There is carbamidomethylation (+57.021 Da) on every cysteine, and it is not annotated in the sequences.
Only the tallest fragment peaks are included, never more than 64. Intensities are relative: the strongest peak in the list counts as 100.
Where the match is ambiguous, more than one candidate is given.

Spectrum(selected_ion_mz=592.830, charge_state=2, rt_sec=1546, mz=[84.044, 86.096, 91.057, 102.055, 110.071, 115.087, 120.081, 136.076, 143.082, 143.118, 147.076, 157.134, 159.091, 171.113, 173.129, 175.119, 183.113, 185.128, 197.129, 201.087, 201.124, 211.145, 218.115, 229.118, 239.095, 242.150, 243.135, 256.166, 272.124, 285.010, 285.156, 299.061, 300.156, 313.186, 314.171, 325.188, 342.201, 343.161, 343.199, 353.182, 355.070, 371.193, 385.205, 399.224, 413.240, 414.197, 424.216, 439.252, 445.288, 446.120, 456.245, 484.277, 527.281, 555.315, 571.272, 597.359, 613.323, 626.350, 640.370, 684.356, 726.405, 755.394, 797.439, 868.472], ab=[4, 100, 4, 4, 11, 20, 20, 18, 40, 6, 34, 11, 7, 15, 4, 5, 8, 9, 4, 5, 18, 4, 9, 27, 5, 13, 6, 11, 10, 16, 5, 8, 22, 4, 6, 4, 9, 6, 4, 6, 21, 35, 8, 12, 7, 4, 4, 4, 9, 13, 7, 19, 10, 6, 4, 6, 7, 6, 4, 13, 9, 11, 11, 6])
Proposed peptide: IDIAAIEAAVAAG [99%]
PTMs: none | Monoisotopic mass: 1183.6449 Da | Cleavages seen: 10 of 12
Fragment ions: 147.076 -> y2; 218.115 -> y3; 229.118 -> b2; 342.201 -> b3; 413.240 -> b4; 484.277 -> b5; 597.359 -> b6; 726.405 -> b7; 797.439 -> b8; 868.472 -> b9; 201.124 -> a2; 242.150 -> int. AAV; 256.166 -> int. IAA; 272.124 -> int. EAA; 300.156 -> int. DIA; 313.186 -> int. AAVA; 314.171 -> int. AIE; 371.193 -> int. DIAA; 385.205 -> int. AAIE; 84.044 -> Imm-E-18; 86.096 -> Imm-L/I; 102.055 -> Imm-E

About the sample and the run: Digestion of the proteins employed trypsin. Tandem mass spectra were obtained on Q Exactive by means of HCD fragmentation.